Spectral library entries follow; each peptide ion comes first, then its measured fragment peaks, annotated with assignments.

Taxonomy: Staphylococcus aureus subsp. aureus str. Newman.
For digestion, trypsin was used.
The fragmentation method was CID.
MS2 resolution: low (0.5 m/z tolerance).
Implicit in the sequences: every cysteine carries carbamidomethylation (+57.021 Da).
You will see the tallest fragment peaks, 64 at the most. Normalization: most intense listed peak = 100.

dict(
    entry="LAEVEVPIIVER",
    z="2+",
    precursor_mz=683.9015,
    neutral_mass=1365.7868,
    mass=[726.5, 641.4, 954.6, 727.5, 825.6, 955.6, 542.3, 1053.7, 826.6, 642.4, 959.7, 666.4, 413.2, 589.7, 1054.8, 674.9, 314.2, 640.8, 403.3, 613.4, 662.3, 590.3, 473.5, 675.6, 528.1, 429.2, 591.7, 851.9, 524.3, 916.3, 852.7, 605.4, 385.4, 672.1, 439.2, 553.2, 964.7, 1182.8, 940.5, 859.7, 543.3, 611.2, 623.5, 632.5, 570.4, 304.1, 849.8, 552.2, 414.2, 960.8, 624.6, 592.4, 787.7, 341.0, 596.4, 621.3, 1183.9, 516.5, 629.4, 634.6, 796.1, 609.8, 965.7, 669.5],
    RelativeIntensity=[100, 43, 37, 35, 33, 22, 16, 14, 14, 12, 9, 9, 9, 8, 8, 8, 7, 7, 6, 6, 6, 6, 5, 5, 5, 5, 5, 5, 4, 4, 4, 4, 4, 4, 4, 4, 3, 3, 3, 3, 3, 3, 3, 3, 3, 3, 3, 3, 3, 3, 3, 3, 3, 3, 2, 2, 2, 2, 2, 2, 2, 2, 2, 2],
    ann=["y6+", "b6+", "y8+", "y6+ isotope", "y7+", "y8+ isotope", "b5+", "y9+", "y7+ isotope", "b6+ isotope", "", "", "b4+", "", "y9+ isotope", "", "b3+", "", "y3+", "a6+", "", "", "", "", "", "", "", "", "b5-H2O+", "", "", "", "", "", "", "", "b9+", "y10+", "", "", "b5+ isotope", "", "b6-H2O+", "", "", "", "", "", "b4+ isotope", "", "", "", "", "", "", "", "y10+ isotope", "y4+", "y5+", "", "", "", "b9+ isotope", ""]
)
Est. probability: 99%

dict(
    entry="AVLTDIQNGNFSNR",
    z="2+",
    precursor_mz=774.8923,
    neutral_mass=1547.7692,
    mass=[936.5, 689.9, 808.4, 757.2, 681.2, 694.3, 613.4, 1164.7, 741.4, 1049.6, 523.3, 1265.6, 595.4, 376.2, 919.5, 757.9, 633.3, 637.4, 748.8, 765.9, 855.5, 739.7, 1173.7, 624.8, 500.2, 1156.7, 1147.6, 1248.6, 1026.5, 482.3, 791.4, 723.5, 1009.6, 1032.6, 1260.7, 385.3, 754.2, 918.4, 289.2, 443.3, 1008.6, 937.4, 585.3, 838.7, 895.5, 744.0, 284.3, 673.0, 710.1, 464.2, 1378.8, 856.4, 686.4, 736.6, 1374.7, 722.2, 724.3, 660.4, 505.2, 883.7, 1012.3, 611.2, 728.0, 1033.8],
    RelativeIntensity=[100, 84, 77, 62, 58, 49, 46, 39, 39, 31, 31, 30, 27, 27, 26, 22, 22, 22, 21, 21, 19, 18, 18, 16, 15, 15, 13, 12, 10, 10, 9, 9, 8, 8, 7, 7, 7, 7, 7, 6, 6, 6, 6, 6, 6, 6, 5, 5, 5, 5, 5, 5, 5, 5, 5, 5, 5, 5, 5, 5, 5, 5, 5, 4],
    ann=["y8+", "y12++", "y7+", "", "", "y6+", "b6+", "y10+", "b7+", "y9+", "y4+", "y11+", "b6-H2O+", "y3+", "y8-NH3+", "", "y11++", "y5+", "", "precursor-H2O++", "b8+", "y13++", "b11+", "", "b5+", "b11-NH3+", "y10-NH3+", "y11-NH3+", "b10+", "b5-H2O+", "y7-NH3+", "b7-H2O+", "b10-NH3+", "", "b12+", "b4+", "", "", "y2+", "", "b10-H2O+", "y8+ isotope", "a6+", "", "b9-NH3+", "", "b3+", "", "", "", "y12+", "b8+ isotope", "", "", "b13+", "", "b7-H2O+ isotope", "", "y4-H2O+", "", "", "", "", ""]
)
Est. probability: 99%

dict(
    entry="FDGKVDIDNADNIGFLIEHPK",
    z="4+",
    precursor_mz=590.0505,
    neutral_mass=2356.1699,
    mass=[699.4, 737.8, 711.3, 734.6, 533.7, 642.0, 792.2, 677.6, 572.4, 581.4, 693.6, 731.8, 623.5, 489.6, 470.6, 736.6, 573.4, 446.0, 510.3, 692.6, 725.6, 878.5, 580.8, 775.5, 783.2, 653.1, 538.4, 577.0, 940.5, 502.7, 691.4, 575.5, 748.7, 848.6, 735.5, 263.1, 977.7, 662.4, 763.6, 644.5, 628.4, 847.6, 560.5, 534.3, 441.9, 624.4, 811.6, 941.7, 528.5, 578.5, 529.6, 803.2, 749.5, 522.6, 545.4, 793.1, 714.7, 217.1, 883.7, 562.5, 511.3, 507.3, 490.5, 493.5],
    RelativeIntensity=[100, 55, 47, 35, 33, 31, 24, 20, 20, 18, 18, 16, 15, 10, 10, 10, 9, 8, 8, 8, 8, 8, 8, 8, 7, 7, 7, 7, 7, 7, 7, 6, 6, 6, 6, 6, 6, 6, 6, 5, 5, 5, 5, 5, 5, 5, 5, 5, 5, 5, 5, 5, 5, 5, 5, 5, 4, 4, 4, 4, 4, 4, 4, 4],
    ann=["y19+++", "", "", "y13++", "", "y11++", "y14++", "y12++", "", "", "", "", "y5+", "", "", "y6+", "", "b8++", "y4+", "", "", "", "", "b7+", "", "", "b10++", "", "y8+", "", "", "", "", "y15++", "", "b2+", "", "b6+", "", "", "", "", "", "", "", "y5+ isotope", "b15++", "y8+ isotope", "", "", "", "", "", "", "", "", "", "", "y7+", "", "", "", "", ""]
)
Est. probability: 99%